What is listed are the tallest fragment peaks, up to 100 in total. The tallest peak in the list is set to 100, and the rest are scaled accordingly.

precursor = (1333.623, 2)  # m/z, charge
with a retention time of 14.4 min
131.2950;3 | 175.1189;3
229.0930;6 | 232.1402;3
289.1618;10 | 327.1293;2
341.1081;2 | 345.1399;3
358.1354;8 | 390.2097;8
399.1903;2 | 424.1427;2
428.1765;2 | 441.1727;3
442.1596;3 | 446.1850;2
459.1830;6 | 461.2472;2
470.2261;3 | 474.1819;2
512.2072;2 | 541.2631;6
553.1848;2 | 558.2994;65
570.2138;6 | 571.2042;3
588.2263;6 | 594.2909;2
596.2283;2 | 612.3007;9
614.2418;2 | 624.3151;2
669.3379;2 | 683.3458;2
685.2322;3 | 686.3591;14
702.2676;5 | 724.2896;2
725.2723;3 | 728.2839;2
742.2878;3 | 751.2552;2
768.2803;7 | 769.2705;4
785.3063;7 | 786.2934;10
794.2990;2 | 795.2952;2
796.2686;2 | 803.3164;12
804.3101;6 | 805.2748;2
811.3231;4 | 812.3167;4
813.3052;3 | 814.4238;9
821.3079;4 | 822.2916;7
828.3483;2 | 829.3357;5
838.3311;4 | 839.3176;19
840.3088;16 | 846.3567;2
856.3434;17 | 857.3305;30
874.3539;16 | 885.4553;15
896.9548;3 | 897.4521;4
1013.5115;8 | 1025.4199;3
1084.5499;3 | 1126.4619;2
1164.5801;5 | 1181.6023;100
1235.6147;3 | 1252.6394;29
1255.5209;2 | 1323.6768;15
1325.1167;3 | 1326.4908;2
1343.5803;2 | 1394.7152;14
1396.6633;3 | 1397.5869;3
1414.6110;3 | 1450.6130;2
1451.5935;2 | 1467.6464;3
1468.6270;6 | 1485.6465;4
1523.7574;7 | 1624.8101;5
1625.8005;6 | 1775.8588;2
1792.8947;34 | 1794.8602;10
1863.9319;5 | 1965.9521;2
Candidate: NNETENTAPATEAAAPAQAQQPATGGR (confidence 99%)
PTMs: none | Formula: C107H172N36O44 | Theoretical neutral mass: 2665.2328 Da | Matched intensity: 78% | From protein: Small ribosomal subunit protein uS5 (rpsE, A0A2N8I790) | Residues: 2-28 | Protein's organism: Akkermansia muciniphila | Order not shown by the fragments: P9-A10
Interpreted peaks: y1 = 175.12, b2 = 229.09, y2 = 232.14, y3 = 289.16, int(NET-H2O) = 327.13, b3-NH3 = 341.11, int(NET) = 345.14, b3 = 358.14, y4 = 390.21, int(PATE) = 399.19, b4-H2O = 441.17, b4-NH3 = 442.16, int(TENT) = 446.19, b4 = 459.18, y5 = 461.25, int(PATEA) = 470.23, int(NETE) = 474.18, int(PATEAA) = 541.26, y6 = 558.30, b5-H2O = 570.21, b5-NH3 = 571.20, b5 = 588.23, y7-NH3 = 669.34, y7 = 686.36, b6 = 702.27, b7-H2O = 785.31, b7-NH3 = 786.29, b7 = 803.32, y8 = 814.42, a8 = 846.36, b8-H2O = 856.34, b8-NH3 = 857.33, b8 = 874.35, y9 = 885.46, y19^2 = 896.95, y19^2 M+1 = 897.45, y10 = 1013.51, b10-NH3 = 1025.42, y11 = 1084.55, b11-NH3 = 1126.46, y12-NH3 = 1164.58, y12 = 1181.60, y13-NH3 = 1235.61, y13 = 1252.64, y14 = 1323.68, precursor-NH3^2 = 1325.12, b13 = 1343.58, y15 = 1394.72, b14-NH3 = 1397.59, b14 = 1414.61, b15-H2O = 1467.65, b15-NH3 = 1468.63, b15 = 1485.65, y16 = 1523.76, y17 = 1624.81, y17 M+1 = 1625.80, y19-NH3 = 1775.86, y19 = 1792.89, y20 = 1863.93

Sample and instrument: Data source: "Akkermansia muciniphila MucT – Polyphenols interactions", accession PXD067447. The sample was prepared from Akkermansia muciniphila ATCC BAA-835. Experimental condition: strain: MucT (ATCC BAA-835); material: cells; medium: basal medium; treatment: vehicle control; time: 12 h. Protease for the digest: trypsin. Spectra from Orbitrap Exploris 480, fragmentation method HCD.